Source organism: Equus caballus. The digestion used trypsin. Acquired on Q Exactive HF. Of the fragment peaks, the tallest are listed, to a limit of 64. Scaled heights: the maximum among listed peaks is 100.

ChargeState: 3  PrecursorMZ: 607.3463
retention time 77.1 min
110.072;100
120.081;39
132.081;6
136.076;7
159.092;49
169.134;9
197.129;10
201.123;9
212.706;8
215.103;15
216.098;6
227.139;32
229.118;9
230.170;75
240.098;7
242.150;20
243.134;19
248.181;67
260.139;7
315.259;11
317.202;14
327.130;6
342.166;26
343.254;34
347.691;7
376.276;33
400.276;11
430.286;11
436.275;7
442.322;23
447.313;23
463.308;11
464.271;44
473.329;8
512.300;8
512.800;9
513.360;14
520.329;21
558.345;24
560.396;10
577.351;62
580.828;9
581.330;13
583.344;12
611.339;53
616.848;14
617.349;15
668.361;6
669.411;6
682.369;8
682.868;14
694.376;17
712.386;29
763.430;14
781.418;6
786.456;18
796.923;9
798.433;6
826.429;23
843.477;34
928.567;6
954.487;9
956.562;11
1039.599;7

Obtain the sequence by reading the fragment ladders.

The uncharged mass of the precursor at m/z 607.3463 (3+) is 1819.017 Da.

Series: y; read from: C-terminus; start: water plus a proton (19.018):
y1 376.276: +357.258 = K(+229.16)
y2 463.308: +87.032 = S
y3 520.329: +57.021 = G
y4 577.351: +57.022 = G
y5 763.430: +186.079 = W
Step from the last y ion to MH+: 1056.59 = a gap, left open

b ions: N-terminus first, starting mass one proton (1.007):
b1 317.202: +316.195 = S with the terminal +229.16
b2 430.286: +113.084 = L/I
b3 558.345: +128.059 = Q
b5 786.456: +228.111 = tentatively D + L/I, or E + V, or M + P, order unknown
b6 843.477: +57.021 = G
b7 956.562: +113.085 = L/I

From b 956.562, y 763.430 and the neutral mass: 101.04 = T

These steps get as far as (+229.16)-SLQ[228.111 Da]GLTWGGSK(+229.16), leaving the gaps open. L = Leu or Ile.

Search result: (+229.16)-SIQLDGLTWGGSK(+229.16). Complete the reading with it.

228.111 = LD (calculated 228.111)
Total: 1819.025 Da calculated, 1819.017 Da from the precursor.

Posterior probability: 99%
Fragment annotation:
mz,ion
159.092,imm W
230.170,intact tag
317.202,b1
376.276,y1
430.286,b2
463.308,y2
520.329,y3
558.345,b3
577.351,y4
763.430,y5
786.456,b5
843.477,b6
928.567,a7
956.562,b7
1039.599,b8-H2O